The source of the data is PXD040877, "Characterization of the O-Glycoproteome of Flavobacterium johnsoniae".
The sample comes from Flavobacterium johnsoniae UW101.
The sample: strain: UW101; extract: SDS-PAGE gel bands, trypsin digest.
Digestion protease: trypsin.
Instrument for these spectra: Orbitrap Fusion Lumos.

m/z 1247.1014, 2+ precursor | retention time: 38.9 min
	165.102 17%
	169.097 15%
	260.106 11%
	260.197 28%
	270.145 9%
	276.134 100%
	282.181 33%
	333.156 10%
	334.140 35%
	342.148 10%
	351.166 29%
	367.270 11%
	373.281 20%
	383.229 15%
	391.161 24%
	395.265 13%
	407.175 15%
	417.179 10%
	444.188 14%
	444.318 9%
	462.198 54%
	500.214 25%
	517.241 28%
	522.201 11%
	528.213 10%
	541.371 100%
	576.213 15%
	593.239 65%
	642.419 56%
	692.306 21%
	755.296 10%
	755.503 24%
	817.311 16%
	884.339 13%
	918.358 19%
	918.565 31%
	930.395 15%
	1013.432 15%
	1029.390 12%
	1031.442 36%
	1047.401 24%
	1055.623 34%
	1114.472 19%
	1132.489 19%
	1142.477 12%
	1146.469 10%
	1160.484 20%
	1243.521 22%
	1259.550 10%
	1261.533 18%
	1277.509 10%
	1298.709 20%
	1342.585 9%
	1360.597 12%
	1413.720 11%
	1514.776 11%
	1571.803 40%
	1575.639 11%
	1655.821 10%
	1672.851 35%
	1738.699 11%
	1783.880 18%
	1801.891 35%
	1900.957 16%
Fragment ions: y2 (260.197), y3 (373.281), y4 (444.318), y5 (541.371), y6 (642.419), y7 (755.503), y8 (918.565), y9 (1055.623), y11 (1298.709), y13 (1514.776), y14 (1571.803), y15 (1672.851), y16 (1801.891), y17 (1900.957), b3 (334.140), b4 (462.198), b5 (593.239), b6 (692.306), b14 (1575.639), b15 (1738.699), y15-NH3 (1655.821), y16-H2O (1783.880), b4-H2O (444.188), b5-NH3 (576.213), internal PA (169.097), internal QM (260.106), internal TPA (270.145), internal FQ (276.134), internal PAL (282.181), internal ITPA (383.229), internal DFQ (391.161), internal PALL (395.265), internal FQM (407.175), internal DFQM (522.201)
Hits:
  ADFQMVETGTDNEHYITPALLK | 0.99
Formula: C110H169N27O37S | Calculated mass: 2492.1893 Da | Precursor mass error: -0.4 ppm | Explained intensity: 67% | Bonds covered: 16 of 21 | Protein match: Putative tail fiber protein gp53-like C-terminal domain-containing protein (Fjoh_2057, A5FI81) | Residues: 38-59 | Species: Flavobacterium johnsoniae | Neutral mass: 2492.188 Da | Stretches of unproven order: A1-F3, T10-D11, N12-E13, L21-K22